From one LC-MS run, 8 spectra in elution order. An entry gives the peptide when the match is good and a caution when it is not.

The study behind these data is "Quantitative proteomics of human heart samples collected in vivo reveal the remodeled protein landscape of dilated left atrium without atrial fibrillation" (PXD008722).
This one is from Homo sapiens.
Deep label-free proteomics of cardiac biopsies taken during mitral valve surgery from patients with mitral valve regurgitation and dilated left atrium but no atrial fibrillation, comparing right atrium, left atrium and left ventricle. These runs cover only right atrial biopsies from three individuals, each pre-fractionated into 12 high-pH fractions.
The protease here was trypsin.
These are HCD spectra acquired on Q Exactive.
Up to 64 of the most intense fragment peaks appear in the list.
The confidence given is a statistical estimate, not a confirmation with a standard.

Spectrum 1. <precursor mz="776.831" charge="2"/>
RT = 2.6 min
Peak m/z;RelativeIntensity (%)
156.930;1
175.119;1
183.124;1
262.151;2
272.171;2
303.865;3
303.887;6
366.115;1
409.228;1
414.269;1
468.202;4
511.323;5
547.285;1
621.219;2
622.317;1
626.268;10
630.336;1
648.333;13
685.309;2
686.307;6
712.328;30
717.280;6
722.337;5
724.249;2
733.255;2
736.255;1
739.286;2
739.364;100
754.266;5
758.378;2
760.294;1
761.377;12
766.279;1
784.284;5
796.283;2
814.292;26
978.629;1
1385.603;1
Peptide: unassigned

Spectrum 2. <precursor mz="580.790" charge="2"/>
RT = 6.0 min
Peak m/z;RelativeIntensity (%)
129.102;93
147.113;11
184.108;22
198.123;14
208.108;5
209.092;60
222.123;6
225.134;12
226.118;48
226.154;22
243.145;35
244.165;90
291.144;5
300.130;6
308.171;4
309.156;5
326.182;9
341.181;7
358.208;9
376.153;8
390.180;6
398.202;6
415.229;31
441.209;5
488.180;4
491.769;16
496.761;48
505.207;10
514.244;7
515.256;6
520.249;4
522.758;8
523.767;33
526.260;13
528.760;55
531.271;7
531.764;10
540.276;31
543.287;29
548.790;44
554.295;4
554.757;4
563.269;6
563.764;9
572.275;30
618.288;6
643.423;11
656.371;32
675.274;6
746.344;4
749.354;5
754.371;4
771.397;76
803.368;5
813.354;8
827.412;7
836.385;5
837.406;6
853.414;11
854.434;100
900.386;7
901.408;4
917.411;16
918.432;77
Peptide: NKM[Oxidation]DIQGNPK (almost certain)
Mods: oxidation on M3; Explained intensity: 72%
Ions assigned:
129.102	y1-H2O
147.113	y1
225.134	b2-H2O
226.118	b2-NH3
226.154	y2-H2O
243.145	b2
244.165	y2
300.130	int. QGN
326.182	b3-CH4SO
341.181	y3-NH3
358.208	y3
376.153	int. M[Oxidation]DI
390.180	b3
398.202	y4-NH3
415.229	y4
441.209	b4-CH4SO
488.180	b4-NH3
491.769	y9-CH4SO^2
505.207	b4
515.256	y9-NH3^2
523.767	y9^2
526.260	y5-NH3
543.287	y5
548.790	parent-CH4SO^2
554.295	b5-CH4SO
572.275	parent-NH3^2
618.288	b5
656.371	y6
746.344	b6
754.371	y7-NH3
771.397	y7
803.368	b7
853.414	b8-CH4SO
854.434	y8-CH4SO
900.386	b8-NH3
901.408	y8-NH3
917.411	b8
918.432	y8

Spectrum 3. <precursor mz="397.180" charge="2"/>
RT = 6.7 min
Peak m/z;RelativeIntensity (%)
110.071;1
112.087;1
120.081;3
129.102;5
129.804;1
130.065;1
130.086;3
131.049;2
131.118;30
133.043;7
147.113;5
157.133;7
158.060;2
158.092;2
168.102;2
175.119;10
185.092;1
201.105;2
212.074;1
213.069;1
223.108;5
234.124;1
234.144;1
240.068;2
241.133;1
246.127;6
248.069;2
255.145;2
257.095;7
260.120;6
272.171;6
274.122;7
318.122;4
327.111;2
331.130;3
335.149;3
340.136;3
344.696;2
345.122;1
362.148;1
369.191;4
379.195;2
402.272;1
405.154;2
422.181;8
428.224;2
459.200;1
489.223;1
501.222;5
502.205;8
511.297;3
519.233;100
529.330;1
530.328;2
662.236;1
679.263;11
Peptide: unknown

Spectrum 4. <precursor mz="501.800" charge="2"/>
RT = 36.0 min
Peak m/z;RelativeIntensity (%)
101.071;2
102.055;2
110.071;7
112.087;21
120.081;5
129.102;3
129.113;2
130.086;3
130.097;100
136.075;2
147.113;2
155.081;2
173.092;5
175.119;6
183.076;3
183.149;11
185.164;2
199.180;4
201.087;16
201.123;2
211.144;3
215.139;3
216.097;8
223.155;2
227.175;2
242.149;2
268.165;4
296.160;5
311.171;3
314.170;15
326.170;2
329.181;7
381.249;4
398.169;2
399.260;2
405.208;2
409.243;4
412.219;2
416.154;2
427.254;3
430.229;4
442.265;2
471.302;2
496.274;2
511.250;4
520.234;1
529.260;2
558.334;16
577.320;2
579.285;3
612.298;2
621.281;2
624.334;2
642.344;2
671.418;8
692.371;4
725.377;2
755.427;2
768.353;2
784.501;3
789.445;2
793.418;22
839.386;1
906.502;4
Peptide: no reliable match

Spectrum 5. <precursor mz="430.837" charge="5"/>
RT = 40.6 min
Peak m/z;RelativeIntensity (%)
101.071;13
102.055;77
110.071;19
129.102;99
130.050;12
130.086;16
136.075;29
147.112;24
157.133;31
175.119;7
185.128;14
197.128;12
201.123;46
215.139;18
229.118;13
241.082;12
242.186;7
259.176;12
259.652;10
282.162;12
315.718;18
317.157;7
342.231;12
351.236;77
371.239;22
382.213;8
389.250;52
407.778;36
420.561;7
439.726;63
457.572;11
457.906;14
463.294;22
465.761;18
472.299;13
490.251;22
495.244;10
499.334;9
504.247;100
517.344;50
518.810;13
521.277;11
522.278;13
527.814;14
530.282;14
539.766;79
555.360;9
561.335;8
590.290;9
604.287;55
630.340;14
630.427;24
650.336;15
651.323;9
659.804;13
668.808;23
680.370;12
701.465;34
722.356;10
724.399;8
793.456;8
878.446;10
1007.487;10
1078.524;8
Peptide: unidentified

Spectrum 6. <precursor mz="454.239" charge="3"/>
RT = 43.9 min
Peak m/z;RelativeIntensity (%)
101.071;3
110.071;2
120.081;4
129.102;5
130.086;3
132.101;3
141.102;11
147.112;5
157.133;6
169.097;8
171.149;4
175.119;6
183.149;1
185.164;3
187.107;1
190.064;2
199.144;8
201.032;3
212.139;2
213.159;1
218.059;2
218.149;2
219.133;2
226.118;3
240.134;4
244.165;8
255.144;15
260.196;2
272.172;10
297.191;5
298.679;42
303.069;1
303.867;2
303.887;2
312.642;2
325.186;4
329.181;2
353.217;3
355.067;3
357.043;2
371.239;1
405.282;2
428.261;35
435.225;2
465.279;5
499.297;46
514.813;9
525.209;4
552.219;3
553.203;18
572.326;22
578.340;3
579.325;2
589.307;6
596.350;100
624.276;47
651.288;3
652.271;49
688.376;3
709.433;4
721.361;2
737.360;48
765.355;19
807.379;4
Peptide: unknown

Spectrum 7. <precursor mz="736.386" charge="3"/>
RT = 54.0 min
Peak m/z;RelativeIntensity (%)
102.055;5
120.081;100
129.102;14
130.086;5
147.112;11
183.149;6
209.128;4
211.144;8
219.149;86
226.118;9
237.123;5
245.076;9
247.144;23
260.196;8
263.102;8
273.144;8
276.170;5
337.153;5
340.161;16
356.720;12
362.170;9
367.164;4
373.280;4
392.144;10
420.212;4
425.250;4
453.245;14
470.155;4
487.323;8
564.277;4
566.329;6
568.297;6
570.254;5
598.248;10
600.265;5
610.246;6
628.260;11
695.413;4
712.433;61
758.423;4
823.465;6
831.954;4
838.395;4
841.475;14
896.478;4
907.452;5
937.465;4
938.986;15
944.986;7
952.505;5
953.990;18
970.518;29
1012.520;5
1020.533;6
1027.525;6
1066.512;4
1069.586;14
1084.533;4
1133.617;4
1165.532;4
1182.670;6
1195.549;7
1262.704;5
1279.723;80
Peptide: unidentified

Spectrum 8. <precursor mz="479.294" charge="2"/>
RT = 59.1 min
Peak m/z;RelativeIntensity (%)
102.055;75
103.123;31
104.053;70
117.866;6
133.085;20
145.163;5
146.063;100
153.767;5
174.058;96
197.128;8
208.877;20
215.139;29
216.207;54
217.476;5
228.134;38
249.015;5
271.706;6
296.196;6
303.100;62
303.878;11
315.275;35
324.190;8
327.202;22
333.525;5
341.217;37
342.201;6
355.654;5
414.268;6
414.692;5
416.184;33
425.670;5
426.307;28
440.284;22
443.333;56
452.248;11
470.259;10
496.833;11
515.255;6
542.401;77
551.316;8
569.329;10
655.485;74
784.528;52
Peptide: unassigned